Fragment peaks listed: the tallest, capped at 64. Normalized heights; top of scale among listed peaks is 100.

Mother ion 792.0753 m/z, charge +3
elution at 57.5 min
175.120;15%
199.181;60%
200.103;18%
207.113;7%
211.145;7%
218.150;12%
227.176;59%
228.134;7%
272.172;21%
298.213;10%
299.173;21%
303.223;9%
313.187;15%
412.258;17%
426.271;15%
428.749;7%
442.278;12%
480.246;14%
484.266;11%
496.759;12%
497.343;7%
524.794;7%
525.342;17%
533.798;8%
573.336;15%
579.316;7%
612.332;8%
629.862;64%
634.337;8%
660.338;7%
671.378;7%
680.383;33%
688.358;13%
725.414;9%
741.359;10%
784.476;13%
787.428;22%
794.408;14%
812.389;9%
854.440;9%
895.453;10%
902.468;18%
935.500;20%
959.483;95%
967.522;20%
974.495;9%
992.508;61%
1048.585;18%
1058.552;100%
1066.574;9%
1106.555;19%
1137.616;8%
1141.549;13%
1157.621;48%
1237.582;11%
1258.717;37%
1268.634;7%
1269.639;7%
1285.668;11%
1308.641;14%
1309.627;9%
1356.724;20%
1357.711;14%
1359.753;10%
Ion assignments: a2 = 199.18; y2 = 218.15; b2 = 227.18; int(QVA) = 299.17; y4 = 480.25; b9^2 = 484.27; y9^2 = 496.76; b10-H2O^2 = 524.79; b10^2 = 533.80; y5 = 579.32; int(PTNTVF) = 660.34; b7 = 725.41; y7 = 794.41; y8 = 895.45; b9 = 967.52; y9-H2O = 974.50; y9 = 992.51; b10-H2O = 1048.59; y10 = 1106.56; b11 = 1137.62; y11 = 1237.58; y12 = 1308.64
Peptide matches:
- LIGDAAK[Propionyl]NQVAMNPTNTVFDAK (confidence 80%)

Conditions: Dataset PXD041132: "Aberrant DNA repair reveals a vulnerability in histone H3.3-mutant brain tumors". Material from Homo sapiens was analysed. Sample conditions: strain: U2OS; material: cells (histone gel bands from total extract). Protease for the digest: trypsin. For these measurements the instrument was Q Exactive HF and fragmentation was done by HCD.